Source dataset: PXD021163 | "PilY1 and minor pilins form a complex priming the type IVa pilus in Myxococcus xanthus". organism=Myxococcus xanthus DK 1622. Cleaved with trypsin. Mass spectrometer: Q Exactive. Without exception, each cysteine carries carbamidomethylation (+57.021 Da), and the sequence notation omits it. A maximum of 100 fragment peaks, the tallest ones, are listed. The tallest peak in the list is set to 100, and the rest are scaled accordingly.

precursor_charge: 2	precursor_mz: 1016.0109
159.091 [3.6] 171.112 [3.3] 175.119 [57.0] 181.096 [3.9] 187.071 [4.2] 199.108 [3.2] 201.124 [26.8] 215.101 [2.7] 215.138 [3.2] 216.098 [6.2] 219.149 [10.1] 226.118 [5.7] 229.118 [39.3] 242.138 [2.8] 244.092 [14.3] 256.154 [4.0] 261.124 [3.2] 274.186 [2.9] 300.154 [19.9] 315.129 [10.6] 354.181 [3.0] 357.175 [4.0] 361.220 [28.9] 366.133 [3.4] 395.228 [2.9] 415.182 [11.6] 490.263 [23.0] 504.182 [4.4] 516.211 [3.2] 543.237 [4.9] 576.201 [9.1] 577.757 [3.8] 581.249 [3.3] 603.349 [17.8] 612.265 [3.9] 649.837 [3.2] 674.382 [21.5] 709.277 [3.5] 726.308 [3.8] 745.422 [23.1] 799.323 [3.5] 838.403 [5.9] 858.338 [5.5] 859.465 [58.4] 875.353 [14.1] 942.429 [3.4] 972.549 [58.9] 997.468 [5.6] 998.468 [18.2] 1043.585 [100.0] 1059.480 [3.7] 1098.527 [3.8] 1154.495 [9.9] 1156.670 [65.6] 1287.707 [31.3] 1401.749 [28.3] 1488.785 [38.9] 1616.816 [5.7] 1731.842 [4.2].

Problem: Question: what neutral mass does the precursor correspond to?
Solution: It comes to 2030.007 Da, via (m/z − 1.00728) × 2.

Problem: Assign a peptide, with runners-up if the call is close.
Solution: DLADQSNMLALNAAIESVR
Conf.: 0.99

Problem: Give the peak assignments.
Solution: 175.12 [y(1) +R], 274.19 [y(2) +V], 361.22 [y(3) +S], 490.26 [y(4) +E], 603.35 [y(5) +I], 674.38 [y(6) +A], 745.42 [y(7) +A], 859.47 [y(8) +N], 972.55 [y(9) +L], 1043.59 [y(10) +A], 1156.67 [y(11) +L], 1287.71 [y(12) +M], 1401.75 [y(13) +N], 1488.79 [y(14) +S], 1731.84 [y(16) +DQ], 229.12 [b(2) +DL], 300.15 [b(3) +A], 415.18 [b(4) +D], 543.24 [b(5) +Q], 875.35 [b(8) +SNM], 1059.48 [b(10) +LA], 612.27 [b(6)-H2O], 726.31 [b(7)-H2O], 858.34 [b(8)-NH3], 201.12 [a(2)], 187.07 [internal AD], 216.10 [internal QS], 244.09 [internal DQ], 315.13 [internal ADQ]

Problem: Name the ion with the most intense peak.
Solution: Ion: y(10). m/z: 1043.585. Corresponds to the last 10 residues (ALNAAIESVR), charge 1+.

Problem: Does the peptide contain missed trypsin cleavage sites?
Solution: It has none.

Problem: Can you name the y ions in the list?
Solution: y1, y2, y3, y4, y5, y6, y7, y8, y9, y10, y11, y12, y13, y14 and y16.